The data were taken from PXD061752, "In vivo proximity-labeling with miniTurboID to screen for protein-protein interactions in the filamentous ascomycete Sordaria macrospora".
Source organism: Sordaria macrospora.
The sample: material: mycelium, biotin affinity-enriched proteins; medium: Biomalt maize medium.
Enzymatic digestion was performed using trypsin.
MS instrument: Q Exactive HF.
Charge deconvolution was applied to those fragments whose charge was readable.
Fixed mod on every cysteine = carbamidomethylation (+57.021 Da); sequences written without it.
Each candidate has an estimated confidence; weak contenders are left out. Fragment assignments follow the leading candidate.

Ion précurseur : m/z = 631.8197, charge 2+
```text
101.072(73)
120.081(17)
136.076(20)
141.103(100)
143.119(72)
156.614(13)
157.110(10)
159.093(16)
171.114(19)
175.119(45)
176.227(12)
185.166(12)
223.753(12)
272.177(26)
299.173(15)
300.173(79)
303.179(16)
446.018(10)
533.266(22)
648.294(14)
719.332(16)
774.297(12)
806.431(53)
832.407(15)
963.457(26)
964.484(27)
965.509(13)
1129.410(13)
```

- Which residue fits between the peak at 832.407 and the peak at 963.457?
  A residue mass of 131.040, that of methionine (M), matches the observed gap of 131.050.

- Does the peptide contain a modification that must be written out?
  Negative.

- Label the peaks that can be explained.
  175.119 is y1 +R | 303.179 is y2 +Q | 533.266 is y4 +TE | 648.294 is y5 +D | 719.332 is y6 +A | 832.407 is y7 +L | 963.457 is y8 +M | 300.173 is b2 +IW | 157.110 is y1-18 | 272.177 is a2 | 101.072 is Q immonium | 159.093 is W immonium

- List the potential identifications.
  IWMLADTEQR
Certainty: 90%
Could also be: none close

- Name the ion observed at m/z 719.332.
  The identity of the m/z 719.332 peak is y6: the last 6 residues (ADTEQR), charge 1+.